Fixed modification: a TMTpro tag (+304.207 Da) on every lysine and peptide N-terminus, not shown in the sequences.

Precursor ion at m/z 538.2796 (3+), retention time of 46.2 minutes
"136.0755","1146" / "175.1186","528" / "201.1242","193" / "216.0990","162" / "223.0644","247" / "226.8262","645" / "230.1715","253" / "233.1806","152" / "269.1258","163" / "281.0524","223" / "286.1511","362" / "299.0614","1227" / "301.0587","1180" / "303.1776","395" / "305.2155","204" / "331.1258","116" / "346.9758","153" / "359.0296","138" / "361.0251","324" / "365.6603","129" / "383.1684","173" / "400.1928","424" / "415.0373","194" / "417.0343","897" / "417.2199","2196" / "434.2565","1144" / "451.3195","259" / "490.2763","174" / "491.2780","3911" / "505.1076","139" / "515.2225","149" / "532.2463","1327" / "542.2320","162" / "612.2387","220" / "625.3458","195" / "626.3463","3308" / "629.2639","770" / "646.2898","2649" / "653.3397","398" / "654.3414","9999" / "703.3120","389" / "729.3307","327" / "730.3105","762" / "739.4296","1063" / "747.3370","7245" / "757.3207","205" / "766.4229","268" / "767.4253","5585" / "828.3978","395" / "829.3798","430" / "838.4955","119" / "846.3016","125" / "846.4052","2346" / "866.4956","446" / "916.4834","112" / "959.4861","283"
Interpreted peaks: b3 654.34; y6 747.34; b4 767.43; b2 491.28; a3 626.35; y5 646.29; y7 846.41; y3 417.22; y4 532.25; Imm-Y 136.08; b1 434.26; a4 739.43; y5-17 629.26; y6-17 730.31; y1 175.12; b5 866.50; y7-17 829.38; y3-17 400.19; y2 303.18; y7-18 828.40; y2-17 286.15; y6-18 729.33; y8 959.49; whole tag 305.22; internal VT 201.12; internal TN 216.10; y4-17 515.22; y6-17(2+) 365.66; a5 838.50; internal TND 331.13
Candidates:
1) EGYLVTNDNQR, probability 0.99
Modified residues: only the fixed ones
Chemical formula: C62[13C]7H110N18[15N]2O24
Calculated mass: 1611.8177 Da
Precursor mass error: -0.5 ppm
Backbone bonds with an ion: 10 of 10
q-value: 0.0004
Protein's organism: Bdellovibrio bacteriovorus
Measured neutral mass: 1611.817 Da

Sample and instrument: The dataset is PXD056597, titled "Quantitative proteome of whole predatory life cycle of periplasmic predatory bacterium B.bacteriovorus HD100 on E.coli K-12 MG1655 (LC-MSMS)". The sample was prepared from Bdellovibrio bacteriovorus HD100. The sample: strain: HD100 and K-12 MG1655; material: cell pellet; genotype: wild type; medium: Ca/HEPES buffer. The proteins had been digested by trypsin. Mass spectrometer used: Orbitrap Fusion Lumos.